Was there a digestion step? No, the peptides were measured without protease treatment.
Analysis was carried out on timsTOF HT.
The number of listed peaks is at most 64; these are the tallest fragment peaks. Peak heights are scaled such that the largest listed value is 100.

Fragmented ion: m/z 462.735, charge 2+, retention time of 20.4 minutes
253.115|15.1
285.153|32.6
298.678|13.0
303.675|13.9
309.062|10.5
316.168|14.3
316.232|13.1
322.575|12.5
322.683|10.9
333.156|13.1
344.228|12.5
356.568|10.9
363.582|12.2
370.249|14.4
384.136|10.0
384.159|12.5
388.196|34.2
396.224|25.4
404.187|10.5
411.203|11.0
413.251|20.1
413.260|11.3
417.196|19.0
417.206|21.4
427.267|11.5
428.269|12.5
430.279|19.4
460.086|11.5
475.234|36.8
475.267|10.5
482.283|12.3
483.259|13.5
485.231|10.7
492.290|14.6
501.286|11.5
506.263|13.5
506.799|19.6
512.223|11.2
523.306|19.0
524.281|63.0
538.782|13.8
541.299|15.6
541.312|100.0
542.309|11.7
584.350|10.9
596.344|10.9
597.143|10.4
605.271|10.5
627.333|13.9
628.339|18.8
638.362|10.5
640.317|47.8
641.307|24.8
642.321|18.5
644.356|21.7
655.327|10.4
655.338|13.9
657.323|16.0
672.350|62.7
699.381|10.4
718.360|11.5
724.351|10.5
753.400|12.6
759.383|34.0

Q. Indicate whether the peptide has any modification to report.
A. None to report.

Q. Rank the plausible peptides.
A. NGLKQMSF
Conf.: 99%

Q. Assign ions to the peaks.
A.
253.115  y2+
285.153  b3+
384.159  y3+
396.224  b4-NH3+
413.251  b4+
427.267  internal GLKQ
475.234  internal KQMS
501.286  internal LKQM
512.223  y4+
523.306  b5-H2O+
524.281  b5-NH3+
541.312  b5+
640.317  y5+
644.356  a6+
655.327  b6-NH3+
672.350  b6+
753.400  y6+
759.383  b7+

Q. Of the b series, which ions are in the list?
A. b3, b4, b5, b6 and b7.

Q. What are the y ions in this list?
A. y2, y3, y4, y5 and y6.

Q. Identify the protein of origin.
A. Murinoglobulin-1 (Mug1, P28665), residues 185 to 192; it is shared, with other genes numbering 1.

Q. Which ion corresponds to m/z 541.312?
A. The ion at m/z 541.312 is b5+, corresponding to the first 5 residues (NGLKQ), charge 1+.